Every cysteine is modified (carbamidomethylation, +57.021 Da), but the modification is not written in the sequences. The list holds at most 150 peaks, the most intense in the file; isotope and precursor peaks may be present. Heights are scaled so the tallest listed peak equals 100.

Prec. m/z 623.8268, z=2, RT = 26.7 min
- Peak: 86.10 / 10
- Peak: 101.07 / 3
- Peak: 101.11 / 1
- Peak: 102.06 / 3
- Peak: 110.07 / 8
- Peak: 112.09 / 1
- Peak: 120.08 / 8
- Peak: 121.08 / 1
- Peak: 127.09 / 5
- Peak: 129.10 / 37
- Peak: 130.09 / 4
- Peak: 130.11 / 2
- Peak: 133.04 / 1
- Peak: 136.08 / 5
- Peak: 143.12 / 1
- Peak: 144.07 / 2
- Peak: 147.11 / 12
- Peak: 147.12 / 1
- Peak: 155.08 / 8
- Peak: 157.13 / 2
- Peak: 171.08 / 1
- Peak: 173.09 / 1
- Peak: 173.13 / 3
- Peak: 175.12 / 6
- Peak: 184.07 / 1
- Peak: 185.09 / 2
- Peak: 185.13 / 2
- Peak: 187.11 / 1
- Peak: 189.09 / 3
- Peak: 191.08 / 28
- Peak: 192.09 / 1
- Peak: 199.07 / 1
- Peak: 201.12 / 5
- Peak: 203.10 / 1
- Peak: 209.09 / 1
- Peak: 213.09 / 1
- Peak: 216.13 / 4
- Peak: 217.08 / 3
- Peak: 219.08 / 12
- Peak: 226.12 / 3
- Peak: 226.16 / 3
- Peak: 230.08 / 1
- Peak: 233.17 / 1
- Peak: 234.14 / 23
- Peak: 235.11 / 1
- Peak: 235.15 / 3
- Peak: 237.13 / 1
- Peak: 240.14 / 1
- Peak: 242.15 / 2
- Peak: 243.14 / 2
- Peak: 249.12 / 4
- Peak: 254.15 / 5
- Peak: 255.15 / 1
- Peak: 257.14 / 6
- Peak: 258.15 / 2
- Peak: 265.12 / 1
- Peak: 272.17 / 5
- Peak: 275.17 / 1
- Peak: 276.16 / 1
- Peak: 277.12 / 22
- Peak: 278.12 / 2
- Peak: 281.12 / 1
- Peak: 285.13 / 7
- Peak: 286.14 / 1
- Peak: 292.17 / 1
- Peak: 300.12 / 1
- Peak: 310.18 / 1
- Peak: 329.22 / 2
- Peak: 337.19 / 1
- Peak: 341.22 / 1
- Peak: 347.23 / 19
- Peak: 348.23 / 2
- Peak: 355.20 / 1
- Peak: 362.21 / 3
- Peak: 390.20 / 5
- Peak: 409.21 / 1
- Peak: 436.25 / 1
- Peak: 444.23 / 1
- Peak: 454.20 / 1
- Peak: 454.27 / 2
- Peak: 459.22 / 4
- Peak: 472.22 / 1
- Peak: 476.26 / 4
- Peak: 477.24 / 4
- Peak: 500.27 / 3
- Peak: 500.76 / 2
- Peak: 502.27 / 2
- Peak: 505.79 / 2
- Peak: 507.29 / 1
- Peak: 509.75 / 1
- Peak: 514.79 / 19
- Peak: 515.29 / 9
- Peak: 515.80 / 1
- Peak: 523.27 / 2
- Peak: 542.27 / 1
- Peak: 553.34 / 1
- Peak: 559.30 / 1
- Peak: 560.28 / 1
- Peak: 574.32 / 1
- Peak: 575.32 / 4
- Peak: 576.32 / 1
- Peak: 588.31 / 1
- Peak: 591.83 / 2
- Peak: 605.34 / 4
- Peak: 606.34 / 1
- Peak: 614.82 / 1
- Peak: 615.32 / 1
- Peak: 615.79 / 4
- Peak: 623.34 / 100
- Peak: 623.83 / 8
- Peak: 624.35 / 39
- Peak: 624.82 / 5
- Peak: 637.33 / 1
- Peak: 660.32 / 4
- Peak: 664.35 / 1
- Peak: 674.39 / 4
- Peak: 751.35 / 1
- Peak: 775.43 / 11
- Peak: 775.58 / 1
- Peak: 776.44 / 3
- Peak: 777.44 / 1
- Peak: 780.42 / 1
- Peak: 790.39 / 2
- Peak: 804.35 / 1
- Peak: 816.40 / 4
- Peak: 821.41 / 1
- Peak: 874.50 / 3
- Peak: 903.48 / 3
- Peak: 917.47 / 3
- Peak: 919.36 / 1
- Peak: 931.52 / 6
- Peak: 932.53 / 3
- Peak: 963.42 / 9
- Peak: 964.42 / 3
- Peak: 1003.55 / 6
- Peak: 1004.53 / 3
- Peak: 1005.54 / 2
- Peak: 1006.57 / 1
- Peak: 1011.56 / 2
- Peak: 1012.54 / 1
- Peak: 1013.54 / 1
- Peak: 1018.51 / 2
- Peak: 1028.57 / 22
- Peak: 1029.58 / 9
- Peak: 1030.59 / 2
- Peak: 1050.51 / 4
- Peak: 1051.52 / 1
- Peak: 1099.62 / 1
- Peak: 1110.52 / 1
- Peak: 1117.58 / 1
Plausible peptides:
- M[Oxidation]APGVTVVNSQK - confident, 99%
Molecular formula: C52H91N15O18S
Calculated mass: 1245.6387 Da
Precursor mass error: +0.3 ppm
Bonds covered: 11 of 11
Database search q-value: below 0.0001
From protein: Large ribosomal subunit protein uL6 (A0A7M7TBN8)
Residues: 126-137
Species: Nasonia vitripennis
Ions assigned:
129.10  y1-H2O
191.08  a2
1028.57  y10
514.79  y10^2
219.08  b2
147.11  y1
775.43  y7
1029.58  y10 M+1
515.29  y10^2 M+1
155.08  b2-CH4SO
623.83  p^2
931.52  y9
254.15  int PGV
476.26  y4
130.09  y1-NH3
575.32  y5
674.39  y6
459.22  y4-NH3
226.12  int APG
776.44  y7 M+1
874.50  y8
101.07  Imm-Q
362.21  y3
130.11  y1-H2O M+1
591.83  p-CH4SO^2
1011.56  y10-NH3
258.15  y2-NH3
505.79  y10-H2O^2
1030.59  y10 M+2
515.80  y10^2 M+2
101.11  Imm-K
777.44  y7 M+2
1099.62  y11
614.82  p-H2O^2
576.32  y5 M+1
615.32  p-NH3^2
192.09  a2 M+1
444.23  a5
275.17  y2
472.22  b5
355.20  int PGVT
553.34  int PGVTVV
255.15  int PGV M+1

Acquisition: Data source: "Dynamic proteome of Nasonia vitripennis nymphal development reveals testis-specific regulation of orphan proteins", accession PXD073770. Source organism: Nasonia vitripennis. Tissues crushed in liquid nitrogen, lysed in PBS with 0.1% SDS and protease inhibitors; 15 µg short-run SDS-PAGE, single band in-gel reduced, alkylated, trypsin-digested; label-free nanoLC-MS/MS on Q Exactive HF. The peptides come from proteins digested with trypsin. The data come from Q Exactive HF.